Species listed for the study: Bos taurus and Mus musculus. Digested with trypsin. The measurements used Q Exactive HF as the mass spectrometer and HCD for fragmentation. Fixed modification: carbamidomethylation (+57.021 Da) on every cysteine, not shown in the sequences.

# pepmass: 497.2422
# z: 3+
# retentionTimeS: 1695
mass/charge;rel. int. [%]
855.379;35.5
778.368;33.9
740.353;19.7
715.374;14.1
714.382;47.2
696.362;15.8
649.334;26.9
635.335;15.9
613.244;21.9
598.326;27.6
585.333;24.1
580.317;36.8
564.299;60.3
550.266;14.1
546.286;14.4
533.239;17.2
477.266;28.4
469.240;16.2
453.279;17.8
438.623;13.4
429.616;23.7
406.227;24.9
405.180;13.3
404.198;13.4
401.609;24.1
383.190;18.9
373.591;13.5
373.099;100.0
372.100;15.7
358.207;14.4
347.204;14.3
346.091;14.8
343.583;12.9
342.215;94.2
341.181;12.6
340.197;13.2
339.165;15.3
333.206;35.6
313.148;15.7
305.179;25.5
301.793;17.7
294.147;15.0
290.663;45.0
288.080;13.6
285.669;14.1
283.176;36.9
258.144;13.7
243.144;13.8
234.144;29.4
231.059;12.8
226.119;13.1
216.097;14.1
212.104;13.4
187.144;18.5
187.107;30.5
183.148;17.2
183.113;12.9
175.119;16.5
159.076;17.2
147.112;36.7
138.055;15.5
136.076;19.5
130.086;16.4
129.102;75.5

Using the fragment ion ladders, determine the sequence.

Taking the precursor at m/z 497.2422 with its charge of 3+, we get a neutral mass of 1488.705 Da.

Reading from the C-terminal end, the y series starts at water plus a proton (19.018):
y1 147.112: +128.094 = K
y2 234.144: +87.032 = S
y3 305.179: +71.035 = A
y4 406.227: +101.048 = T
y5 477.266: +71.039 = A
y6 564.299: +87.033 = S
y7 635.335: +71.036 = A
The last y ion falls 854.38 short of MH+, which corresponds to a gap, not read here

We read the b series from the N-terminus, starting from a proton (1.007):
b2 243.144: +242.137 = a gap, perhaps E + L/I, or K + N
b3 340.197: +97.053 = P
b4 453.279: +113.082 = L/I
b? 740.353: +287.074 = a gap, not read here
b? 855.379: +115.026 = D

Putting the steps together: [242.137]PL[287.074]DASATASK. This is not a full sequence. L = Leu or Ile.

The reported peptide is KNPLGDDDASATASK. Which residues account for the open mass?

242.137 = KN (calculated 242.138)
287.074 = GDD (calculated 287.075)
The peptide's calculated mass is 1488.706 Da.

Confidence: 0.99
Matched peaks: {"129.102": "y1-H2O", "130.086": "y1-NH3", "147.112": "y1", "226.119": "b2-NH3", "234.144": "y2", "243.144": "b2", "288.080": "GDD internal", "305.179": "y3", "340.197": "b3", "383.190": "PLGD internal", "406.227": "y4", "453.279": "b4", "477.266": "y5", "546.286": "y6-H2O", "564.299": "y6", "613.244": "PLGDDD internal", "635.335": "y7", "740.353": "b7", "855.379": "b8"}